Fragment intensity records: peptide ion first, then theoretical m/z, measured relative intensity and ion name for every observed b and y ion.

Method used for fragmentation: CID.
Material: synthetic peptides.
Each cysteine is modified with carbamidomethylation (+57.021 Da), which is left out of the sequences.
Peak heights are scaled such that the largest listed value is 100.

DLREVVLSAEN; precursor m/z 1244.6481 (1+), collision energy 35
• 514.26 [1] "b(4)"
• 613.33 [2] "b(5)"
• 712.40 [2] "b(6)"
• 825.48 [3] "b(7)"
• 912.51 [2] "b(8)"
• 983.55 [4] "b(9)"
• 1016.54 [3] "y(9)"
• 1112.59 [100] "b(10)"
• 1129.62 [85] "y(10)"

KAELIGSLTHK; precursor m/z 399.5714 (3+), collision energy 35
• 147.11 [9] "y(1)"
• 249.66 [9] "y(4) 2+"
• 278.18 [9] "b(5) 2+"
• 284.17 [14] "y(2)"
• 293.17 [27] "y(5) 2+"
• 306.69 [5] "b(6) 2+"
• 321.68 [82] "y(6) 2+"
• 378.22 [9] "y(7) 2+"
• 385.22 [41] "y(3)"
• 434.77 [23] "y(8) 2+"
• 442.27 [86] "b(4)"
• 498.30 [77] "y(4)"
• 499.29 [32] "y(9) 2+"
• 525.80 [32] "b(10) 2+"
• 534.81 [91] "y(10) 2+"
• 555.35 [32] "b(5)"
• 585.34 [18] "y(5)"
• 612.37 [18] "b(6)"
• 642.36 [100] "y(6)"
• 699.40 [14] "b(7)"

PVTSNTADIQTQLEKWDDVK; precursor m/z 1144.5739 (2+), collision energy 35
• 361.21 [10] "y(3)"
• 385.21 [8] "b(4)"
• 476.24 [12] "y(4)"
• 499.25 [8] "b(5)"
• 600.30 [17] "b(6)"
• 662.31 [46] "y(5)"
• 671.34 [4] "b(7)"
• 695.35 [6] "y(11) 2+"
• 751.90 [8] "y(12) 2+"
• 786.36 [73] "b(8)"
• 790.41 [50] "y(6)"
• 809.41 [2] "y(13) 2+"
• 813.92 [4] "b(15) 2+"
• 844.93 [6] "y(14) 2+"
• 895.45 [4] "y(15) 2+"
• 899.45 [27] "b(9)"
• 906.96 [10] "b(16) 2+"
• 919.45 [38] "y(7)"
• 952.47 [12] "y(16) 2+"
• 964.47 [17] "b(17) 2+"
• 995.99 [38] "y(17) 2+"
• 1021.99 [85] "b(18) 2+"
• 1027.51 [27] "b(10)"
• 1032.54 [42] "y(8)"
• 1046.51 [73] "y(18) 2+"
• 1071.52 [21] "b(19) 2+"
• 1096.05 [6] "y(19) 2+"
• 1128.55 [10] "b(11)"
• 1160.59 [8] "y(9)"
• 1256.61 [12] "b(12)"
• 1261.64 [58] "y(10)"
• 1369.70 [17] "b(13)"
• 1389.70 [48] "y(11)"
• 1498.74 [21] "b(14)"
• 1502.78 [100] "y(12)"
• 1617.81 [40] "y(13)"
• 1626.83 [23] "b(15)"
• 1688.85 [27] "y(14)"
• 1789.90 [17] "y(15)"
• 1812.91 [12] "b(16)"
• 1903.94 [6] "y(16)"
• 1927.94 [27] "b(17)"
• 1990.97 [4] "y(17)"

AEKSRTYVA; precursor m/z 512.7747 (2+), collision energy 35
• 189.12 [6] "y(2)"
• 201.09 [13] "b(2)"
• 329.18 [2] "b(3)"
• 348.69 [2] "y(6) 2+"
• 412.73 [51] "y(7) 2+"
• 416.21 [5] "b(4)"
• 418.72 [14] "b(7) 2+"
• 453.23 [4] "y(4)"
• 468.25 [100] "b(8) 2+"
• 477.26 [23] "y(8) 2+"
• 572.32 [6] "b(5)"
• 609.34 [4] "y(5)"
• 673.36 [3] "b(6)"
• 696.37 [35] "y(6)"
• 824.46 [22] "y(7)"
• 836.43 [12] "b(7)"
• 935.49 [2] "b(8)"

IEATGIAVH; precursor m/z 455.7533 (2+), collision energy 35
• 156.08 [1] "y(1)"
• 243.13 [64] "b(2)"
• 255.15 [2] "y(2)"
• 314.17 [13] "b(3)"
• 326.18 [12] "y(3)"
• 399.21 [8] "y(8) 2+"
• 415.22 [8] "b(4)"
• 439.27 [10] "y(4)"
• 472.24 [2] "b(5)"
• 496.29 [17] "y(5)"
• 585.32 [6] "b(6)"
• 597.34 [18] "y(6)"
• 668.37 [100] "y(7)"
• 755.43 [1] "b(8)"
• 797.42 [6] "y(8)"

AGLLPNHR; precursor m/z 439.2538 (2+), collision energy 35
• 175.12 [3] "y(1)"
• 242.15 [33] "b(3)"
• 262.14 [5] "y(4) 2+"
• 312.18 [2] "y(2)"
• 318.68 [19] "y(5) 2+"
• 355.23 [14] "b(4)"
• 375.22 [8] "y(6) 2+"
• 403.74 [6] "y(7) 2+"
• 426.22 [2] "y(3)"
• 523.27 [100] "y(4)"
• 636.36 [12] "y(5)"
• 703.39 [2] "b(7)"
• 749.44 [2] "y(6)"

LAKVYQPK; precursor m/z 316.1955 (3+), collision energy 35
• 157.12 [3] "b(3) 2+"
• 185.13 [3] "b(2)"
• 244.17 [6] "y(2)"
• 352.21 [3] "b(6) 2+"
• 381.73 [22] "y(6) 2+"
• 417.25 [100] "y(7) 2+"
• 535.29 [2] "y(4)"
• 634.36 [3] "y(5)"

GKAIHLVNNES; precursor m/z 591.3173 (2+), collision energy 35
• 186.12 [2] "b(2)"
• 235.09 [2] "y(2)"
• 349.14 [2] "y(3)"
• 370.24 [6] "b(4)"
• 417.25 [2] "b(8) 2+"
• 463.18 [11] "y(4)"
• 474.27 [7] "b(9) 2+"
• 498.76 [1] "y(9) 2+"
• 507.30 [14] "b(5)"
• 538.80 [100] "b(10) 2+"
• 562.25 [7] "y(5)"
• 562.81 [4] "y(10) 2+"
• 620.39 [10] "b(6)"
• 675.33 [6] "y(6)"
• 719.46 [31] "b(7)"
• 812.39 [14] "y(7)"
• 833.50 [6] "b(8)"
• 925.47 [2] "y(8)"
• 947.54 [5] "b(9)"
• 996.51 [5] "y(9)"